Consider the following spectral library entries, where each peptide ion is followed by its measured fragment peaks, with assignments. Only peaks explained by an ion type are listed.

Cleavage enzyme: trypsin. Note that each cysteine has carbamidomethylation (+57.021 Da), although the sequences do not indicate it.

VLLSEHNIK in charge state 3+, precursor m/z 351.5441
[727.383,100] y6; [185.168,37] a2; [640.341,36] y5;
[374.243,33] y3; [511.300,31] y4; [147.117,22] y1;
[494.269,16] y4-NH3; [840.468,14] y7; [130.089,14] y1-NH3;
[381.153,14] EHN internal; [420.734,14] y7(2+)
Probability: 99%

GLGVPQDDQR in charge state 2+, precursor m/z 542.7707
[303.179,100] y2; [758.339,59] y6; [661.281,39] y5;
[418.205,32] y3; [914.420,29] y8; [644.270,20] y5-NH3
Probability: 99%